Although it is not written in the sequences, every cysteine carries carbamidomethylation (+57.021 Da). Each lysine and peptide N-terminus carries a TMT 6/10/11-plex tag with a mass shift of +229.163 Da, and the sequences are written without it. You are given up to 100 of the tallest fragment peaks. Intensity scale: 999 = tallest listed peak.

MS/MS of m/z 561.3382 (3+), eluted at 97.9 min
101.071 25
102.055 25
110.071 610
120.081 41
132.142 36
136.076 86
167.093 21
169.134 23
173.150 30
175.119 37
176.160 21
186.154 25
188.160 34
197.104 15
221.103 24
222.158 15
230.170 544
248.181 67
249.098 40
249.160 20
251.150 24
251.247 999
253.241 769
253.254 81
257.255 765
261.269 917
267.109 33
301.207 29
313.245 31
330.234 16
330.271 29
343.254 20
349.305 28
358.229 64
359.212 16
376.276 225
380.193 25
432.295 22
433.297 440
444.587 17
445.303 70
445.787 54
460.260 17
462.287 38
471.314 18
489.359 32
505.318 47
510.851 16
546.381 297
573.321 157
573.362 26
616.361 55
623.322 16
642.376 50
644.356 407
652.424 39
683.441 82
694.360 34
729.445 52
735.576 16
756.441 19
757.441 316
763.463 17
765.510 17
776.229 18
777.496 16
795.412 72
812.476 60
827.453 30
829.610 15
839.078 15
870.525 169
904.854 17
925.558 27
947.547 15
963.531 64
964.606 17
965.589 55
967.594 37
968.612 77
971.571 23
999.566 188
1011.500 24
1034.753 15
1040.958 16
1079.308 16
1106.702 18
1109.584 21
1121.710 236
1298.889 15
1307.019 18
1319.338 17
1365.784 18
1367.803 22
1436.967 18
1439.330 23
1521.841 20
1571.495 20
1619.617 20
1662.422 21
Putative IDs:
1. QSQALLEHIGK (confidence 99%)
Calculated mass: 1680.9928 Da | Error: -0.0 ppm | Bond coverage: 9 of 10 | Source protein: Shootin-1 (MGAL_10B072167, A0A8B6HQX5) | Organism: Mytilus galloprovincialis | Precursor neutral mass: 1680.993 Da | Order not shown by the fragments: S2-Q3
Annotation:
- 101.071: imm. Q
- 102.055: imm. E
- 110.071: imm. H
- 230.170: intact tag
- 330.234: a1
- 358.229: b1
- 376.276: y1
- 380.193: int. LEH
- 433.297: y2
- 546.381: y3
- 573.321: b3
- 616.361: a4
- 644.356: b4
- 683.441: y4
- 729.445: a5
- 757.441: b5
- 812.476: y5
- 870.525: b6
- 925.558: y6
- 971.571: a7
- 999.566: b7

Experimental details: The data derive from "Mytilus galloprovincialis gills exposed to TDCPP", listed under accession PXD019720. Source species: Mytilus galloprovincialis. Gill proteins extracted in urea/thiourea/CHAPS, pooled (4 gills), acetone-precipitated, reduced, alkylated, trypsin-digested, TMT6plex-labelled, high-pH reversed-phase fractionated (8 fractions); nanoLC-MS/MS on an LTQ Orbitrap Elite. Recorded for this sample: run type: fraction series; material: gills; mixed conditions: control, solvent control (acetone) and TDCPP 10 µg/L at 7 and 28 days; extract: high pH reversed-phase peptide fraction; fraction: fraction 7. For digestion, trypsin was used. Data acquired on LTQ Orbitrap Elite.